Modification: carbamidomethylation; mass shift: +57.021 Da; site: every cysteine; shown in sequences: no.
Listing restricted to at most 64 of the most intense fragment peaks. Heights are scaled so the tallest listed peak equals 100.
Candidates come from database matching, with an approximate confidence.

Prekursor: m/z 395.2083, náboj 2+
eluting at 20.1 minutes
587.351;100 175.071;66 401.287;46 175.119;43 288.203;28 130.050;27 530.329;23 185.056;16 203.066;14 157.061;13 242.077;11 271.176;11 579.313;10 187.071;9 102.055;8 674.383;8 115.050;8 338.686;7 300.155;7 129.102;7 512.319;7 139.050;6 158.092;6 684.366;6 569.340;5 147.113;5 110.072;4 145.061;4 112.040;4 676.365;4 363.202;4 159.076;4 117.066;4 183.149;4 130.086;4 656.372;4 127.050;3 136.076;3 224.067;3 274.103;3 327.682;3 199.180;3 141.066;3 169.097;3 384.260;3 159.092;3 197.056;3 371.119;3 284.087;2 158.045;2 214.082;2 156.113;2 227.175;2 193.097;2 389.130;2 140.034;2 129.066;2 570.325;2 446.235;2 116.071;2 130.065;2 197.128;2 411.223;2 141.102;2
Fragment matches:
175.119: y(1) +R
288.203: y(2) +L
401.287: y(3) +I
530.329: y(4) +E
587.351: y(5) +G
674.383: y(6) +S
203.066: b(2) +DS
389.130: b(4) +GE
158.092: y(1)-17
271.176: y(2)-17
384.260: y(3)-17
512.319: y(4)-18
569.340: y(5)-18
570.325: y(5)-17
656.372: y(6)-18
185.056: b(2)-18
242.077: b(3)-18
371.119: b(4)-18
175.071: a(2)
117.066: int. SG-28
127.050: int. SG-18
145.061: int. SG
159.076: int. GE-28
187.071: int. GE
199.180: int. IL-28
227.175: int. IL
274.103: int. SGE
300.155: int. GEI
102.055: E immonium
Sequences that fit:
1. DSGEILR, 99%
Mods: none
Chemical formula: C32H56N10O13
Monoisotopic mass: 788.4028 Da
Bonds covered: 6 of 6
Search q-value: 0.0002
Precursor neutral mass: 788.402 Da

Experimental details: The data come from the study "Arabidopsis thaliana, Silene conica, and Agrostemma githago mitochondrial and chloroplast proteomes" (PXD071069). The peptides result from digestion with trypsin. The peptide ions were fragmented by HCD; the mass spectrometer was Q Exactive HF.